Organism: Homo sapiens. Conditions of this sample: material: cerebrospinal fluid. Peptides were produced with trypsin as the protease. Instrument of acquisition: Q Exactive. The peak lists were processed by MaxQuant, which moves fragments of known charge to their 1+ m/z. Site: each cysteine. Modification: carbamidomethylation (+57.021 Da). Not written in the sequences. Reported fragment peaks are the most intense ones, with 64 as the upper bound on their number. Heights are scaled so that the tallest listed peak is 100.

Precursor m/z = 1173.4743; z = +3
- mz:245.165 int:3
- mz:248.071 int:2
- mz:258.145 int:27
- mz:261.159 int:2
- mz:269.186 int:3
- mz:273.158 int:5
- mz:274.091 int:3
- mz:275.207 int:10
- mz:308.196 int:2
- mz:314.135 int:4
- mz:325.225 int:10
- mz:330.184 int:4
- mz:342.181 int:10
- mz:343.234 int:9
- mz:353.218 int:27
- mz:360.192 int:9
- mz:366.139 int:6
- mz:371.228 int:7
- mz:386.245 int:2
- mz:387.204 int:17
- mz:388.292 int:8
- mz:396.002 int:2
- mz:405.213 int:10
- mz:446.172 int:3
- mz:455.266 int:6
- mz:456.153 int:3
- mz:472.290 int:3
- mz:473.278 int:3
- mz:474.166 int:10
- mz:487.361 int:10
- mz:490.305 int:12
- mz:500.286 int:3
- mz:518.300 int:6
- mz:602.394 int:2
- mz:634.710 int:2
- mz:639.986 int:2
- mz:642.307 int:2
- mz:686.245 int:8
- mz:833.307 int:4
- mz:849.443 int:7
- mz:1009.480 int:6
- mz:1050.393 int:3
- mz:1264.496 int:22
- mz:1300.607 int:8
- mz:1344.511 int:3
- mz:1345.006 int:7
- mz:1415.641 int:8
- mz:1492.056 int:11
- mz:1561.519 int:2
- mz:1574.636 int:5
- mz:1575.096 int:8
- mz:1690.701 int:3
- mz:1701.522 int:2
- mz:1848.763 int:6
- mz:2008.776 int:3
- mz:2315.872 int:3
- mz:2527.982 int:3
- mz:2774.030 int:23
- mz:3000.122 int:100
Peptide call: GLSLFPESCPDFCCGTCDDQYCCSDVLKK (0.99)
Modifications: only the fixed ones; Formula: C145H220N38O52S6; Monoisotopic mass: 3517.4063 Da; Mass error: -1.5 ppm; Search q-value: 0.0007; Source protein: Protein shisa-5 (SHISA5, Q8N114); Location: 36-64; Species: Homo sapiens; Neutral mass: 3517.401 Da; Residues whose order the peaks leave open: G1-S3, P6-S8, P10-D11, F12-C13, G15-T16, C17-D18, Q20-Y21, C23-S24
Annotation: b4-18 353.218, b3 258.145, y20^2 1264.496, a5 490.305, y24-18^2 1492.056, y2 275.207, y4 487.361, PESC internal 474.166, a4 343.234, PESCPD internal 686.245, y10 1300.607, y3 388.292, y11 1415.641, y21^2 iso1 1345.006, b4 371.228, y7 849.443, b5 518.300, y8 1009.480, y15 1848.763, PES internal 314.135, b5-18 500.286, y20 2527.982, y16 2008.776, y21^2 1344.511, y18 2315.872, y13 1690.701, y5 602.394